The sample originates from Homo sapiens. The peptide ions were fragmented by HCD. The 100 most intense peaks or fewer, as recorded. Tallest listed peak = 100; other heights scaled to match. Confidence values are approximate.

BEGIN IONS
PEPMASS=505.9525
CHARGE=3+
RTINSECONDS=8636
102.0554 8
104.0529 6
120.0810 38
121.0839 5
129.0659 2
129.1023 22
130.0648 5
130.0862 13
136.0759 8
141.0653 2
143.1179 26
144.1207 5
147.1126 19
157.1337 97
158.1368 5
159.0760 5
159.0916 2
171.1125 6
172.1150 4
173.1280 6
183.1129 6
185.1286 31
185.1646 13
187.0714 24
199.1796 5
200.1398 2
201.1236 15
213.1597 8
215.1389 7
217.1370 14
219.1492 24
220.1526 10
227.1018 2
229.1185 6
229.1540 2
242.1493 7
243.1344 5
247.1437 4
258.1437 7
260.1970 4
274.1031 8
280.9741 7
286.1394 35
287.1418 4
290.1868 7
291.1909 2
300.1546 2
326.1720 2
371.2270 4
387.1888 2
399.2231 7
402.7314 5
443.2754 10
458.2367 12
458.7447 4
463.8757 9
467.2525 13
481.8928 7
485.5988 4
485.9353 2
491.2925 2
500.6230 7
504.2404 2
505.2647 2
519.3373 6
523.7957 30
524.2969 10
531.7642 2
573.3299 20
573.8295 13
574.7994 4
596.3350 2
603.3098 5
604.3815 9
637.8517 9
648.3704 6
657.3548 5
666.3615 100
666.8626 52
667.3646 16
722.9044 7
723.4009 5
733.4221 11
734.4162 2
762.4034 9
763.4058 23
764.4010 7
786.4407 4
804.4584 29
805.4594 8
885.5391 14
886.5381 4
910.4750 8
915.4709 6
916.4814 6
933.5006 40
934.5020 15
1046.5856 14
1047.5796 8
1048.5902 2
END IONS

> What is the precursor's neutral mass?
1514.836 Da, where the mass equals 3 times (m/z − 1.00728).

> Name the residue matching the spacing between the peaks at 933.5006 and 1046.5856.
The step is 113.0850; leucine or isoleucine (L/I) has residue mass 113.0841 and matches it.

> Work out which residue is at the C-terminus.
Lysine, i.e. K.

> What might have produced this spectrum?
ALGEVIEAELRSTK - very high, 99%

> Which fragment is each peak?
102.0554 -> imm(E), 129.1023 -> y1-18, 130.0862 -> y1-17, 143.1179 -> int(LG-28), 144.1207 -> int(LG-28) iso1, 147.1126 -> y1, 157.1337 -> a2, 158.1368 -> a2 iso1, 159.0760 -> int(GE-28), 171.1125 -> int(LG), 185.1286 -> b2, 185.1646 -> int(VI-28), 187.0714 -> int(GE), 201.1236 -> int(EV-28), 213.1597 -> int(VI), 215.1389 -> int(IE-28), 229.1185 -> int(EV), 242.1493 -> b3, 243.1344 -> int(IE), 286.1394 -> int(GEV), 287.1418 -> int(GEV) iso1, 300.1546 -> int(LGE), 399.2231 -> int(LGEV), 402.7314 -> y7(2+), 458.7447 -> y8-17(2+), 467.2525 -> y8(2+), 491.2925 -> y4, 523.7957 -> y9(2+), 524.2969 -> y9(2+) iso1, 573.3299 -> y10(2+), 573.8295 -> y10(2+) iso1, 604.3815 -> y5, 637.8517 -> y11(2+), 657.3548 -> y12-18(2+), 666.3615 -> y12(2+), 666.8626 -> y12(2+) iso1, 667.3646 -> y12(2+) iso2, 722.9044 -> y13(2+), 723.4009 -> y13(2+) iso1, 733.4221 -> y6, 786.4407 -> y7-18, 804.4584 -> y7, 805.4594 -> y7 iso1, 933.5006 -> y8, 934.5020 -> y8 iso1, 1046.5856 -> y9, 1047.5796 -> y9 iso1, 1048.5902 -> y9 iso2

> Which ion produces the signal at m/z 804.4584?
The signal at m/z 804.4584 corresponds to y7, namely the last 7 residues (AELRSTK), charge 1+.

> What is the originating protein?
Phenylalanine--tRNA ligase alpha subunit (FARSA, Q9Y285), residues 46 to 59.